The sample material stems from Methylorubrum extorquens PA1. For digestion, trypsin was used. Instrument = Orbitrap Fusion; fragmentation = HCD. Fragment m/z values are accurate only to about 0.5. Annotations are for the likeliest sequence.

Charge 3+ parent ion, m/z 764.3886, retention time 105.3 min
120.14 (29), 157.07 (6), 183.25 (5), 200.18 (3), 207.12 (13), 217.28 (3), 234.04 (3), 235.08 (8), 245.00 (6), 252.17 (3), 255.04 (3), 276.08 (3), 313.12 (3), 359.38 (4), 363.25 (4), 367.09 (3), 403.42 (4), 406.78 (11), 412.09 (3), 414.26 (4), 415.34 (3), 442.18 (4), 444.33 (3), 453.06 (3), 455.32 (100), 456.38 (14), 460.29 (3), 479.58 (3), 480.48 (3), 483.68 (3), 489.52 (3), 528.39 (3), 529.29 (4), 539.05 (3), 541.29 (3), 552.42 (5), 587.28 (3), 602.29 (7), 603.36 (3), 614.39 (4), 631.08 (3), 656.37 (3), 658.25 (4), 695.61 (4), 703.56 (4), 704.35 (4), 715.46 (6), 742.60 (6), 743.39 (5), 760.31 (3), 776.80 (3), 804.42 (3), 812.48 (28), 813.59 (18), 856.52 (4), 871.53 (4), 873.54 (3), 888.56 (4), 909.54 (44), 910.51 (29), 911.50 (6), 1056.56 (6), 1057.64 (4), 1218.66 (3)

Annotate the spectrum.
y5 602.29, y6 715.46, y7 812.48, y7++ 406.78, y8 909.54, y8++ 455.32, y9 1056.56, b2 235.08, b3 363.25, b4 460.29, b7 804.42, a2 207.12, imm(F) 120.14, y5 M+1 603.36, y7 M+1 813.59, y8 M+1 910.51, y9 M+1 1057.64

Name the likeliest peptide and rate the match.
1) SFQPMNVNFGLFPPLAQMPR - 0.99

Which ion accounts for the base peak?
m/z 455.32 is identified as y8++, representing the last 8 residues (PPLAQMPR), charge 2+.

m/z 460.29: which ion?
The ion at m/z 460.29 is b4, corresponding to the first 4 residues (SFQP), charge 1+.

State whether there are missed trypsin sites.
Zero.